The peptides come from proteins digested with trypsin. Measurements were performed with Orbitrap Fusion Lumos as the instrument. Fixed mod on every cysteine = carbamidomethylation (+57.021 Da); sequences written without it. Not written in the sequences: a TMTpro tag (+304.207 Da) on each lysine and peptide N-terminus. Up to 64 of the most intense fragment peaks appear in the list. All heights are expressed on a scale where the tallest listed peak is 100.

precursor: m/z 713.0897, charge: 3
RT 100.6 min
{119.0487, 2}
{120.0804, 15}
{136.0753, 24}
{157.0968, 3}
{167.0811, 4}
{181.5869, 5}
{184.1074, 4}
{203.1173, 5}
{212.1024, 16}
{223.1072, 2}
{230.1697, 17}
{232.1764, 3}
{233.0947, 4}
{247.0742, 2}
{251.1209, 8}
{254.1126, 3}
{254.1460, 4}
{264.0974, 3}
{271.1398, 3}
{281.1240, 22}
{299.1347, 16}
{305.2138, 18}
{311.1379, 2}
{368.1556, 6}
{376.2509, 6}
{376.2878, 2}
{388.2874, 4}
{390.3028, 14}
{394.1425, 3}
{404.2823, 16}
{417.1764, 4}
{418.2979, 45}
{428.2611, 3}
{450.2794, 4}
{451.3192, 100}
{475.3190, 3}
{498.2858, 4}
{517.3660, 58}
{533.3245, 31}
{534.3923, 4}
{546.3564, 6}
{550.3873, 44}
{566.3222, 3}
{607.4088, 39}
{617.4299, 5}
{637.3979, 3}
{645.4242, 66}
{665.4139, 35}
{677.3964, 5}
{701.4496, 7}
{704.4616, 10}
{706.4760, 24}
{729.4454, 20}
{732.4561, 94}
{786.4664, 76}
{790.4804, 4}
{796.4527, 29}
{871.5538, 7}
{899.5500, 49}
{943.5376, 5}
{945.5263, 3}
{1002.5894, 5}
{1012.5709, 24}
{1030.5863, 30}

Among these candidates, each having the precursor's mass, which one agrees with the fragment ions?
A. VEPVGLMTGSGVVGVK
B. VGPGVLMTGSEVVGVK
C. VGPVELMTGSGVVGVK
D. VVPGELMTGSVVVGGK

Answer: A
Matched fragment ions of the b and y series: 10 for A, 5 for B, 8 for C and 5 for D.

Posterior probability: 0.99
Marked peaks: 451.32 is y_1; 550.39 is y_2; 607.41 is y_3; 706.48 is y_4; 404.28 is b_1; 533.32 is b_2; 729.45 is b_4; 786.47 is b_5; 899.55 is b_6; 1030.59 is b_7; 1012.57 is b_7-H2O; 376.29 is a_1; 701.45 is a_4; 871.55 is a_6; 1002.59 is a_7; 157.10 is internal VG; 233.09 is internal MT; 305.21 is tag ion